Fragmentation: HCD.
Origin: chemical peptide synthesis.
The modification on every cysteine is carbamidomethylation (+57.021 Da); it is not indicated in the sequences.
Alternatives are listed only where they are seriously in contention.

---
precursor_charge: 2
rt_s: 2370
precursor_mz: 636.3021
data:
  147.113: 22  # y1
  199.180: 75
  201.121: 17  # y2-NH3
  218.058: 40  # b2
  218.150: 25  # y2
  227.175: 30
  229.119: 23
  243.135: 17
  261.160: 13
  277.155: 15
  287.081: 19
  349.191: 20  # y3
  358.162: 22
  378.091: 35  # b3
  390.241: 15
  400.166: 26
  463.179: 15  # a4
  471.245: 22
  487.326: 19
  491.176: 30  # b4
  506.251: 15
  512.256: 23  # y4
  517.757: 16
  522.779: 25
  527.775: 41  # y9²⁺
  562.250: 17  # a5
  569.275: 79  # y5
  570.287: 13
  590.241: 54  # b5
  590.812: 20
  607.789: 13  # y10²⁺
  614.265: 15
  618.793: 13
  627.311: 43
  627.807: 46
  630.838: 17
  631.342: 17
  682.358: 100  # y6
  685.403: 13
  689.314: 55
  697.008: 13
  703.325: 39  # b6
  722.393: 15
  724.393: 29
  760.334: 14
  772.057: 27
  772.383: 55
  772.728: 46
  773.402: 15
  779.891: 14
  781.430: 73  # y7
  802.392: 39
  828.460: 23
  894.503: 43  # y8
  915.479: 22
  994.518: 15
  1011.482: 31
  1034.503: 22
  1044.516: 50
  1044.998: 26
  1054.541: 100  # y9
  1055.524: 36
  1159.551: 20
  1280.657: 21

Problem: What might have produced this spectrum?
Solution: GCCLVLGYMAK (0.99)

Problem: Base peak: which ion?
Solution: It is y6 at m/z 682.358: the last 6 residues (LGYMAK), charge 1+.

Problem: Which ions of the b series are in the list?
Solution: b2, b3, b4, b5 and b6.

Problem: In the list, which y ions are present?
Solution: y1, y2, y3, y4, y5, y6, y7, y8, y9 and y10.